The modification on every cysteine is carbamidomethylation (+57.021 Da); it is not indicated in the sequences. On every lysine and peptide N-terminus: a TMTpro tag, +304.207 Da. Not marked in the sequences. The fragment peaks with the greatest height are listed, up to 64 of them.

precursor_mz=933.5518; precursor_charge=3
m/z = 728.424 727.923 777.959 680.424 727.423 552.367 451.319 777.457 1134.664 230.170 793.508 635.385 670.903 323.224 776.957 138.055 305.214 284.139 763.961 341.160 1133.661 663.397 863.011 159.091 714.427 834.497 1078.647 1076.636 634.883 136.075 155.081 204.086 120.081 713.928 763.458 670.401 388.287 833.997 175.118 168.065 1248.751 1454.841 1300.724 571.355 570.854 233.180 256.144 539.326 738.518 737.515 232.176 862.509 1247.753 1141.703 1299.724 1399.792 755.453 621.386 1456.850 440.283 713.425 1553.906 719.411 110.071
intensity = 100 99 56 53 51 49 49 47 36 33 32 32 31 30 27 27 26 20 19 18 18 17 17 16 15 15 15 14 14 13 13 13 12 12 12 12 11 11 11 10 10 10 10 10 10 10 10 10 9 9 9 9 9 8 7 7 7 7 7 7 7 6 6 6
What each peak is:
451.319  y1+ +K
552.367  y2+ +T
680.424  y3+ +Q
793.508  y4+ +I
1076.636  y6+ +PW
1133.661  y7+ +G
737.515  b1+ +K
570.854  b5++
634.883  b6++ +Q
670.401  b7++ +A
727.423  b8++ +N
776.957  b9++ +V
663.397  y3-NH3+
341.160  internal GPW
120.081  immonium F
159.091  immonium W
305.214  intact tag
571.355  b5++ iso1
777.457  b9++ iso1
777.959  b9++ iso2
Peptide: KQFGAQANVIGPWIQTK
Certainty: 99%
Modifications: only the fixed ones | Elemental formula: C111[13C]21H211N27[15N]6O32 | Theoretical neutral mass: 2797.6425 Da | Precursor mass error: -3.2 ppm | Cleavages seen: 12 of 16 | Source protein: Alpha-actinin-1 (ACTN1, P12814) | Position in protein: 633-649

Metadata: The biological source of the sample is Homo sapiens. Enzyme: trypsin. Instrument: Orbitrap Exploris 480 (fragmentation by HCD).